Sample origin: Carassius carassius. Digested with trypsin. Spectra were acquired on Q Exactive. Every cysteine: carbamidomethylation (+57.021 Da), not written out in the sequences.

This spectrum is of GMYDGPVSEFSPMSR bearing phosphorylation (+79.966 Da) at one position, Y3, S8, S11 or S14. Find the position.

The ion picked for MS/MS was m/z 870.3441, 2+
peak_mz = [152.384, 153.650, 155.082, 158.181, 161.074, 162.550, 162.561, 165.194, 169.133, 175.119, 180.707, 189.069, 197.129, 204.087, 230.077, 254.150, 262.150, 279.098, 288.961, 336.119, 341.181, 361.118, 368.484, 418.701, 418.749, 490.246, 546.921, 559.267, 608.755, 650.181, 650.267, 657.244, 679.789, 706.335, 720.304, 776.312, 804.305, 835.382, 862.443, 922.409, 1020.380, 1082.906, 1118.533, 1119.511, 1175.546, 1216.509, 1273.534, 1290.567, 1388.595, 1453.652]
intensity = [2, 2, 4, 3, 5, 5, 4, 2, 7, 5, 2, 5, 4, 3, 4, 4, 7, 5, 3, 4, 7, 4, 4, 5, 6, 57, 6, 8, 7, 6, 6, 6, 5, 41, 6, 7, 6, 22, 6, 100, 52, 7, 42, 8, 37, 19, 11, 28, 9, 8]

Site assignment: S11 (GMYDGPVSEFS[Phospho]PMSR). Checked against y5 at 657.244 and y6 at 804.305: S11 fits, no fit for S8. Supporting ion data: y2 at 262.150 and y4 at 490.246. Fit: S11, not S14. Judged by y8 at 1020.380, y10 at 1216.509 and y11 at 1273.534, the fit is to S11 and not to Y3.

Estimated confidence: 99%
Ions assigned: {"y8-H3PO4": 922.409, "y4": 490.246, "y8": 1020.380, "y10-H3PO4": 1118.533, "y6-H3PO4": 706.335, "y11-H3PO4": 1175.546, "y12-H3PO4": 1290.567, "y7-H3PO4": 835.382, "y10": 1216.509, "y11": 1273.534, "y5-H3PO4": 559.267, "y13-H3PO4": 1453.652, "y13^2": 776.312, "PV-CO internal": 169.133, "y10^2": 608.755, "GPVS internal": 341.181, "y2": 262.150, "y6": 804.305, "b7": 720.304, "y5": 657.244, "a2": 161.074, "b2": 189.069, "y1": 175.119, "YD internal": 279.098, "GP internal": 155.082, "GPV internal": 254.150, "PV internal": 197.129, "YDG internal": 336.119}